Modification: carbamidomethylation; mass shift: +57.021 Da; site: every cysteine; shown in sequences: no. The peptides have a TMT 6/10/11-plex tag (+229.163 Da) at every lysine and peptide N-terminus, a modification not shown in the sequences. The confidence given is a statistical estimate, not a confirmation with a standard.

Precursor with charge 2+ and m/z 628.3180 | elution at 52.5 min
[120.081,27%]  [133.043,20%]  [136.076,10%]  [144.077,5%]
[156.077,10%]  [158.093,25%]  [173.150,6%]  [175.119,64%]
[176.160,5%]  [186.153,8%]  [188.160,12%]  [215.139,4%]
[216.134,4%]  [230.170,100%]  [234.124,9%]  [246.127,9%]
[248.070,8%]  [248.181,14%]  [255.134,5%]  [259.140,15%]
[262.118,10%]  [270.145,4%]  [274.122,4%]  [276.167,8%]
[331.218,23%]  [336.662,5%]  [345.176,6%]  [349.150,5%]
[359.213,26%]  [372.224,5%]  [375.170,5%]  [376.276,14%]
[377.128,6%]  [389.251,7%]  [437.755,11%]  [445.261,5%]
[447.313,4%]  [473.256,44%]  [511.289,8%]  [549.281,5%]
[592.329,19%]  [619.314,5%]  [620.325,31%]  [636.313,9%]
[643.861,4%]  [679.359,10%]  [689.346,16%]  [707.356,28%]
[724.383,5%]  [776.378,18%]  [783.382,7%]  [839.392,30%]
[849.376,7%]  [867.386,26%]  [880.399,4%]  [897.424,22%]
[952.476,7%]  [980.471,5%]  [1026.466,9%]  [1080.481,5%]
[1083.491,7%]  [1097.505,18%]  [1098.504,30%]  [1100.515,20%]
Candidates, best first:
#1 ENFSCLTR (99%)
Chemical formula: C50[13C]4H87N14[15N]O17S; Calculated monoisotopic mass: 1254.6230 Da; Error: -1.2 ppm; Explained intensity: 72%; Backbone bonds with an ion: 7 of 7; Neutral mass: 1254.621 Da; Residues whose order the peaks leave open: none
Labelled peaks: y1 = 175.119, y2 = 276.167, y3 = 389.251, y4 = 549.281, y5 = 636.313, y6 = 783.382, y7 = 897.424, b1 = 359.213, b2 = 473.256, b3 = 620.325, b4 = 707.356, b5 = 867.386, b6 = 980.471, y1-NH3 = 158.093, y2-NH3 = 259.140, y3-NH3 = 372.224, y7-NH3 = 880.399, b4-H2O = 689.346, b5-H2O = 849.376, a1 = 331.218, a2 = 445.261, a3 = 592.329, a4 = 679.359, a5 = 839.392, a6 = 952.476, precursor-H2O(2+) = 619.314, int. LT = 215.139, int. NF-CO = 234.124, int. CL-CO = 246.127, int. SC = 248.070, int. NF = 262.118, int. CL = 274.122, int. NFS = 349.150, int. CLT = 375.170, imm(F) = 120.081, imm(C(cam)) = 133.043, whole tag = 230.170

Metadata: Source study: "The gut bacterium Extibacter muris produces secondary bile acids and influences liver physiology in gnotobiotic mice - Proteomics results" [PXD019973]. Sample origin: Mus musculus. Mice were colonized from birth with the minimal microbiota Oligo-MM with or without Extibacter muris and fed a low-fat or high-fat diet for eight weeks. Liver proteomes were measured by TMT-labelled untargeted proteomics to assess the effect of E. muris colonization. The sample: material: liver. The protease used was trypsin. The mass spectrometer used for acquisition was Q Exactive HF.